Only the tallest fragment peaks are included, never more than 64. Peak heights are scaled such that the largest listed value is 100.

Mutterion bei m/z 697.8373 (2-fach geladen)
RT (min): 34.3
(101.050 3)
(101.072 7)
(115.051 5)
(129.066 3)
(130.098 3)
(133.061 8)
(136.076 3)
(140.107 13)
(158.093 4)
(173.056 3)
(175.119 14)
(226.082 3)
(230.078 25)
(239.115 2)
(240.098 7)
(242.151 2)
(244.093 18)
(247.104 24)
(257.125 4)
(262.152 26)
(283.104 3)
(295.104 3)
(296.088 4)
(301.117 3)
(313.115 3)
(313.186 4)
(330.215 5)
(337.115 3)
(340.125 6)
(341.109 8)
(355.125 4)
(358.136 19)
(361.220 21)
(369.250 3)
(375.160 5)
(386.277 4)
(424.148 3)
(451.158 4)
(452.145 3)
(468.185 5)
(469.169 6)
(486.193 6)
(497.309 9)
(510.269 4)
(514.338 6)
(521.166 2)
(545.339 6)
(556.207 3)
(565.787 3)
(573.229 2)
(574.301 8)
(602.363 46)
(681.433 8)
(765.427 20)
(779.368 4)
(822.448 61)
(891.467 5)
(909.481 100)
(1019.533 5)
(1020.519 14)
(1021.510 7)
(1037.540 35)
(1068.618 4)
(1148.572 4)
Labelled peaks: imm Q 101.072 | b2 115.051 | imm Y 136.076 | y1-NH3 158.093 | internal-GD 173.056 | y1 175.119 | b3 230.078 | internal-GK[Propionyl] 242.151 | internal-DQ 244.093 | internal-QQ 257.125 | y2 262.152 | internal-GDQ 301.117 | b4-H2O 340.125 | b4-NH3 341.109 | b4 358.136 | y3 361.220 | b5-H2O 468.185 | b5-NH3 469.169 | b5 486.193 | y9-H2O++ 510.269 | y4 545.339 | b6 573.229 | y10-H2O++ 574.301 | y5 602.363 | y6 765.427 | y7 822.448 | y8-H2O 891.467 | y8 909.481 | y9-H2O 1019.533 | y9-NH3 1020.519 | y9 1037.540 | y10-NH3 1148.572
Putative IDs: {"GGDQQSGYGK[Propionyl]VSR": "high, 90%"}
Modified residues: propionylation on K10
Theoretical neutral mass: 1393.6586 Da
Error: +1.0 ppm
Explained intensity: 75%
Cleavages seen: 11 of 12
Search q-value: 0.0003
Protein match: Isoform 3 of Heterogeneous nuclear ribonucleoprotein D0 (HNRNPD, Q14103-3)
Precursor neutral mass: 1393.660 Da
Order not fixed by the main ion series: none

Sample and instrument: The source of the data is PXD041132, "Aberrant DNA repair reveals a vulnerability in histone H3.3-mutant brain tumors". Source species: Homo sapiens. The sample: strain: U2OS; material: cells (histone gel bands from total extract). Digestion of the proteins employed trypsin. Instrument and fragmentation method: Q Exactive HF, HCD.